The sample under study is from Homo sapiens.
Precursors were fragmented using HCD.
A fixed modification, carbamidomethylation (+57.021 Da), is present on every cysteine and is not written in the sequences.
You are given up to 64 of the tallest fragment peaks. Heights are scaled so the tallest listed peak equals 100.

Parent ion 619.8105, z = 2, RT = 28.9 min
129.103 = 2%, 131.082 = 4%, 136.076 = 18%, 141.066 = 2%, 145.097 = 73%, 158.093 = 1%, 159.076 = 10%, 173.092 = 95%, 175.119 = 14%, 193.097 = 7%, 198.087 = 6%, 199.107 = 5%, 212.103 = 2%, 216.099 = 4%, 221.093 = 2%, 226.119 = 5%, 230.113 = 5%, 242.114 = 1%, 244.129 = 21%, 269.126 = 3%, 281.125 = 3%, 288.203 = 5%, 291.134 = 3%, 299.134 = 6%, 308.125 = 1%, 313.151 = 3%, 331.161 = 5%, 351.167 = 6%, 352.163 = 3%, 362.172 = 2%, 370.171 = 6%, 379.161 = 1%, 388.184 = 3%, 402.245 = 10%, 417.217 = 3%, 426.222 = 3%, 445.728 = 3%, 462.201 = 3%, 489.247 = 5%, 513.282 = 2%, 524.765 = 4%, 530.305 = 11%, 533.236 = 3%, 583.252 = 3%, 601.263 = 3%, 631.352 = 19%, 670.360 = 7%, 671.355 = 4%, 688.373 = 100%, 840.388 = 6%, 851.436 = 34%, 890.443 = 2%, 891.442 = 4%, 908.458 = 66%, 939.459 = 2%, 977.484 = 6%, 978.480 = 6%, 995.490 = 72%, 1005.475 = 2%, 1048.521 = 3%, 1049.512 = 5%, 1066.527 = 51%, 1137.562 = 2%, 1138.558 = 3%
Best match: TAASGYGTQNIR 99%
Modifications: none
Explained intensity: 91%
Backbone bonds with an ion: 11 of 11
Source protein: Nitric oxide synthase-interacting protein (NOSIP, Q9Y314)
Location: 23-34
Taxon: Homo sapiens
Stretches of unproven order: none
Fragment annotation:
129.103 = 2% <n/a>, 131.082 = 4% <int AS-CO>, 136.076 = 18% <imm Y>, 141.066 = 2% <int AS-H2O>, 145.097 = 73% <a2>, 158.093 = 1% <y1-NH3>, 159.076 = 10% <int AS>, 173.092 = 95% <b2>, 175.119 = 14% <y1>, 193.097 = 7% <int GY-CO>, 198.087 = 6% <int ASG-H2O>, 199.107 = 5% <n/a>, 212.103 = 2% <int TQ-H2O>, 216.099 = 4% <int ASG>, 221.093 = 2% <int GY>, 226.119 = 5% <b3-H2O>, 230.113 = 5% <int TQ>, 242.114 = 1% <n/a>, 244.129 = 21% <b3>, 269.126 = 3% <n/a>, 281.125 = 3% <n/a>, 288.203 = 5% <y2>, 291.134 = 3% <n/a>, 299.134 = 6% <n/a>, 308.125 = 1% <int SGY>, 313.151 = 3% <b4-H2O>, 331.161 = 5% <b4>, 351.167 = 6% <n/a>, 352.163 = 3% <n/a>, 362.172 = 2% <n/a>, 370.171 = 6% <b5-H2O>, 379.161 = 1% <int ASGY>, 388.184 = 3% <b5>, 402.245 = 10% <y3>, 417.217 = 3% <y7-H2O^2+>, 426.222 = 3% <y7^2+>, 445.728 = 3% <y8-H2O^2+>, 462.201 = 3% <n/a>, 489.247 = 5% <y9-H2O^2+>, 513.282 = 2% <y4-NH3>, 524.765 = 4% <y10-H2O^2+>, 530.305 = 11% <y4>, 533.236 = 3% <b6-H2O>, 583.252 = 3% <n/a>, 601.263 = 3% <n/a>, 631.352 = 19% <y5>, 670.360 = 7% <y6-H2O>, 671.355 = 4% <n/a>, 688.373 = 100% <y6>, 840.388 = 6% <n/a>, 851.436 = 34% <y7>, 890.443 = 2% <y8-H2O>, 891.442 = 4% <n/a>, 908.458 = 66% <y8>, 939.459 = 2% <n/a>, 977.484 = 6% <y9-H2O>, 978.480 = 6% <y9-H2O isotope>, 995.490 = 72% <y9>, 1005.475 = 2% <n/a>, 1048.521 = 3% <y10-H2O>, 1049.512 = 5% <n/a>, 1066.527 = 51% <y10>, 1137.562 = 2% <y11>, 1138.558 = 3% <y11 isotope>